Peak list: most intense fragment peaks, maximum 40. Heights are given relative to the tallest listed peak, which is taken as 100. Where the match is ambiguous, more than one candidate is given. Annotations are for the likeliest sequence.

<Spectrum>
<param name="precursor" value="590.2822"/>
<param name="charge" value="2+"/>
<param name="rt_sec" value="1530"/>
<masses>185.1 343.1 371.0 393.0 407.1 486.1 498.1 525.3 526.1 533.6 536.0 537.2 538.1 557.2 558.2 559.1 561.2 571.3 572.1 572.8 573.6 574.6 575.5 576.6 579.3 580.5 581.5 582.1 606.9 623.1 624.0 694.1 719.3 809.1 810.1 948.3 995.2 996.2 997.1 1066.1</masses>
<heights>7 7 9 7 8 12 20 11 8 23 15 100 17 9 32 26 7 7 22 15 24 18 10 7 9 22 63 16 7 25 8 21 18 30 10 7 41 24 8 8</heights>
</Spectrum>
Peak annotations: {"185.1": "b_2", "343.1": "a_4", "371.0": "b_4", "407.1": "y_3", "486.1": "b_5", "498.1": "y_9^2", "533.6": "y_10^2", "536.0": "y_4", "557.2": "b_6", "581.5": "precursor-H2O^2", "623.1": "y_5", "624.0": "y_5 iso1", "694.1": "y_6", "809.1": "y_7", "810.1": "y_7 iso1", "995.2": "y_9", "996.2": "y_9 iso1", "1066.1": "y_10"}
Leading candidate: IAGEDASEM[Oxidation]IK, confident
Mods: oxidation on M9
Precursor mass error: +0.8 ppm
Cleavages seen: 7 of 10
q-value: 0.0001
Order not fixed by the main ion series: G3-E4, M9-K11

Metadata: The peptides result from digestion with trypsin. Frag. method: CID. Fragment tolerance: 0.5 m/z.